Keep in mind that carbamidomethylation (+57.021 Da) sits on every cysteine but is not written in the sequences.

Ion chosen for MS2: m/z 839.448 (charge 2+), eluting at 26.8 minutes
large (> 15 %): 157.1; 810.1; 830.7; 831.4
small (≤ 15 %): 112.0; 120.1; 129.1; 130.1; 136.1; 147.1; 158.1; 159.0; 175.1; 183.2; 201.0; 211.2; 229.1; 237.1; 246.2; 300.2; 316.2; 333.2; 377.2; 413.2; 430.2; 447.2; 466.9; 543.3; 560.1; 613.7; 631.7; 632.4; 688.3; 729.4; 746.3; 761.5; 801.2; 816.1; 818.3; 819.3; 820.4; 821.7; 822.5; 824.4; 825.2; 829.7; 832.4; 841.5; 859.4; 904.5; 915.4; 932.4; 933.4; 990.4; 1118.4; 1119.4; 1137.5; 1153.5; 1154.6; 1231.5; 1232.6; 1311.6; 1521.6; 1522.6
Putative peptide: RPLSAYMLWLNSAR (confidence 99%)
Modifications: none
Matched intensity: 75%
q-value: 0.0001
Source protein: High mobility group protein D (HmgD, Q05783)
Position in protein: 7-20
Taxon: Drosophila melanogaster
Precursor neutral mass: 1676.881 Da
Order taken from the database: P2-A5
Labelled peaks:
y1+ 175.1
y2+ 246.2
y3+ 333.2
y4+ 447.2
y5+ 560.1
y6+ 746.3
y7+ 859.4
y8+ 990.4
y9+ 1153.5
y13+ 1521.6
y13++ 761.5
b6+ 688.3
b8+ 932.4
b9+ 1118.4
b10+ 1231.5
y1-H2O+ 157.1
y2-NH3+ 229.1
y3-NH3+ 316.2
y5-NH3+ 543.3
y7-H2O+ 841.5
b2-NH3+ 237.1
b7-H2O+ 801.2
b8-NH3+ 915.4
a1+ 129.1
precursor-H2O++ 830.7
precursor-NH3++ 831.4
imm(Y) 136.1
imm(W) 159.0
b8+ 13C 933.4
b9+ 13C 1119.4
y9+ 13C 1154.6
b10+ 13C 1232.6
y13+ 13C 1522.6

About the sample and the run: Species listed for the study: Drosophila melanogaster and Homo sapiens. Sample conditions: strain: S2. Digestion enzyme: trypsin. Instrument | Orbitrap Fusion. Fragment masses are of low resolution, good to about 0.5 m/z.